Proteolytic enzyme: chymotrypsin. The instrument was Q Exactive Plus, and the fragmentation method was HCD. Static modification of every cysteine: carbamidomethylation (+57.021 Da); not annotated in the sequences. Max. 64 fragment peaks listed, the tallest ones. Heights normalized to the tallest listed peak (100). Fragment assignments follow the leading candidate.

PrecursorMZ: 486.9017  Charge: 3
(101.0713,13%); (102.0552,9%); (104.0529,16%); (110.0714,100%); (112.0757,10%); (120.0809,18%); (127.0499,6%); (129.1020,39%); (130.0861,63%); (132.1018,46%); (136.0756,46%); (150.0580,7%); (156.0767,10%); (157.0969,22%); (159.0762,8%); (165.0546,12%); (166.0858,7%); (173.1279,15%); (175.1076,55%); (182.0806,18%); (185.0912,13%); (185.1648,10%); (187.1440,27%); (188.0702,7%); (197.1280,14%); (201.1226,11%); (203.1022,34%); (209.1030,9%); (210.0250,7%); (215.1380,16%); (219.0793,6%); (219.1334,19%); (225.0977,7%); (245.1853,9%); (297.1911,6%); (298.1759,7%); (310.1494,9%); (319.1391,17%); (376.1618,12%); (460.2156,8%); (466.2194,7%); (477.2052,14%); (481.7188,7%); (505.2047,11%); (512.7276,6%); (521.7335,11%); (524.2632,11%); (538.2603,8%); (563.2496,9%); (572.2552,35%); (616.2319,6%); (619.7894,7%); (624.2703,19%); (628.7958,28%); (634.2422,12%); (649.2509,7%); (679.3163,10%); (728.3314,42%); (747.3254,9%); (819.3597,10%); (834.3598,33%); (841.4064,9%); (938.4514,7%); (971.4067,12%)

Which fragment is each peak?
182.0806  y1 +Y
319.1391  y2 +H
376.1618  y3 +G
505.2047  y4 +E
634.2422  y5 +E
747.3254  y6 +L
834.3598  y7 +S
971.4067  y8 +H
521.7335  y9++ +A
572.2552  y10++ +T
628.7958  y11++ +I
679.3163  y12++ +T
203.1022  b2 +TT
616.2319  y5-H2O
477.2052  y8-H2O++
512.7276  y9-H2O++
563.2496  y10-H2O++
619.7894  y11-H2O++
185.0912  b2-H2O
298.1759  b3-H2O
175.1076  a2
173.1279  int. SL-CO
187.1440  int. TI-CO
197.1280  int. TI-H2O
201.1226  int. SL
209.1030  int. AH
215.1380  int. TI
225.0977  int. HS
310.1494  int. TAH
102.0552  imm. E
110.0714  imm. H
136.0756  imm. Y

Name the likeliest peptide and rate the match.
TTITAHSLEEGHY - confident

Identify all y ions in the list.
y1, y2, y3, y4, y5, y6, y7, y8, y9, y10, y11 and y12.